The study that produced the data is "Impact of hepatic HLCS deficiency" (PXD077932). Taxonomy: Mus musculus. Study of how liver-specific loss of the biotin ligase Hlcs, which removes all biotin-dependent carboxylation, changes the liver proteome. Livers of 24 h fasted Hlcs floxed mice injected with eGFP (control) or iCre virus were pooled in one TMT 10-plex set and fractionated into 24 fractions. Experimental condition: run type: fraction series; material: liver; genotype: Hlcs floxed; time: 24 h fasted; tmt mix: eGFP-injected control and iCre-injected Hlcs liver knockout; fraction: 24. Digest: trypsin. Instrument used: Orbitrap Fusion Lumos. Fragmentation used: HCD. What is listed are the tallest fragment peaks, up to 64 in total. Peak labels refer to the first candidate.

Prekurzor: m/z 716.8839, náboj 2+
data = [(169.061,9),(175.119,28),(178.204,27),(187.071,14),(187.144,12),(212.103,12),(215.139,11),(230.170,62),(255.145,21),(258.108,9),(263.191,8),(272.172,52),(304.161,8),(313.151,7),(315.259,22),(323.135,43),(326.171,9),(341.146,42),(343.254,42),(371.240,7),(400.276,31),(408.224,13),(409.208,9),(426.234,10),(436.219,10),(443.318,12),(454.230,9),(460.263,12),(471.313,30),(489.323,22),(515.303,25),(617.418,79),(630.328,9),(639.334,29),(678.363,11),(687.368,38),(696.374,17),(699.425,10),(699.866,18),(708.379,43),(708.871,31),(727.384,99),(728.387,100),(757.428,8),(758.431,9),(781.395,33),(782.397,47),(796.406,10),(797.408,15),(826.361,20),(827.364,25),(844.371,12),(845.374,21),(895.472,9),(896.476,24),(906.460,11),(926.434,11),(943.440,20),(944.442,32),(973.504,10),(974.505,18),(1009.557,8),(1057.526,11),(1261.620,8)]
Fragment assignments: 175.119 y1, 230.170 tag ion, 304.161 y2, 400.276 b2, 460.263 y3, 515.303 b3, 757.428 b5, 973.504 b7
Plausible peptides:
  [+229.1629]-GLDLETDRER [90%]
Chemical formula: C56[13C]4H102N17[15N]O22
Calculated mass: 1431.7521 Da
Mass error: +0.8 ppm
Share of listed intensity explained: 12%
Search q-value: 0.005
Protein match: Putative helicase MOV-10 (Mov10, P23249)
Position in protein: 25-34
Precursor neutral mass: 1431.753 Da
Residues whose order the peaks leave open: G1-L2, L4-E5, T6-D7